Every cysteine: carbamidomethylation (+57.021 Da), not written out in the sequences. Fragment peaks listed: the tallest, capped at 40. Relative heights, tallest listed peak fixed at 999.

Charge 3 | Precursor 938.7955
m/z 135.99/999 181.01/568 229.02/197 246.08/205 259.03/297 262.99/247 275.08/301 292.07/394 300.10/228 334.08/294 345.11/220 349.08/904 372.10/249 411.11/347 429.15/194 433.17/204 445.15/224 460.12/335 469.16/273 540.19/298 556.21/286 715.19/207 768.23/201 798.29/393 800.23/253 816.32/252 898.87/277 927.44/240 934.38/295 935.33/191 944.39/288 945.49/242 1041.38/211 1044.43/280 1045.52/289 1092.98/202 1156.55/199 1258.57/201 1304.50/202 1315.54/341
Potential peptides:
1. YQGLEELDAFDFDDLVQDKLDVVK	0.90
Modified residues: none
Mass error: -0.0 ppm
Explained intensity: 44%
Protein match: FeS assembly ATPase SufC (Tery_4356, Q10WM6)
Residues: 128-151
Protein's organism: Trichodesmium erythraeum
Ion assignments:
m/z 135.99/999 [immonium Y] 181.01/568 [?] 229.02/197 [y2-NH3] 246.08/205 [y2] 259.03/297 [?] 262.99/247 [?] 275.08/301 [?] 292.07/394 [b2] 300.10/228 [?] 334.08/294 [?] 345.11/220 [y3] 349.08/904 [b3] 372.10/249 [?] 411.11/347 [?] 429.15/194 [?] 433.17/204 [?] 445.15/224 [b4-NH3] 460.12/335 [y4] 469.16/273 [?] 540.19/298 [?] 556.21/286 [y5-NH3] 715.19/207 [b12^2] 768.23/201 [?] 798.29/393 [?] 800.23/253 [?] 816.32/252 [y7] 898.87/277 [y15^2] 927.44/240 [?] 934.38/295 [y16^2] 935.33/191 [?] 944.39/288 [y8] 945.49/242 [?] 1041.38/211 [?] 1044.43/280 [?] 1045.52/289 [?] 1092.98/202 [?] 1156.55/199 [y10] 1258.57/201 [?] 1304.50/202 [?] 1315.54/341 [?]

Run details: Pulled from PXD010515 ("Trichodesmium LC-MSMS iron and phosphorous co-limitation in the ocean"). The sample was sourced from Trichodesmium erythraeum IMS101. The digesting enzyme was trypsin. The instrument was Orbitrap Fusion. Fragment masses are of low resolution, good to about 0.5 m/z.